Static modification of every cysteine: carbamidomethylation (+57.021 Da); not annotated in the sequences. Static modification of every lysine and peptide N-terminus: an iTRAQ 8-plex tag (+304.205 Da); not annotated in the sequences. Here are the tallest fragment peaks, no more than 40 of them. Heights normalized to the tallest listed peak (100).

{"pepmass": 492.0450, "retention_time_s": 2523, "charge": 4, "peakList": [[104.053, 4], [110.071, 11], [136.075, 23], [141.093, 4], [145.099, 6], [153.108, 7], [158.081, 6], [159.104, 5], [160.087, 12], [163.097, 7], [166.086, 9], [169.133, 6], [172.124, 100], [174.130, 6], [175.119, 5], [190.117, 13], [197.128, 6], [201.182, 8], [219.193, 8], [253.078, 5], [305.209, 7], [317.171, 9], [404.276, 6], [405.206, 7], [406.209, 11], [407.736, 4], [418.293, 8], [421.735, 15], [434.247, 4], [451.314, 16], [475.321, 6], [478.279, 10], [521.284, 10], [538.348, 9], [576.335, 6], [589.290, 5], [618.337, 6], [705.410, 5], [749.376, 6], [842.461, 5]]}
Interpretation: LATDHIPVLYSK
Estimated probability: 99%
Theoretical neutral mass: 1964.1556 Da | Stretches of unproven order: A2-D4, P7-V8, L9-Y10
Ion assignments: 136.08: immonium Y | 451.31: y1+ | 421.74: b5++ | 110.07: immonium H | 478.28: b6++ | 538.35: y2+ | 418.29: b1+ | 305.21: whole tag | 576.34: b8++ | 842.46: b5+ | 705.41: b4+

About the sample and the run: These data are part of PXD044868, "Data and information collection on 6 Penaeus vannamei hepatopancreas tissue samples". The specimen is from Penaeus vannamei. The sample: material: hepatopancreas; treatment: white spot syndrome virus infection; time: 12 h post infection. Digested with trypsin. These spectra were measured on Q Exactive HF.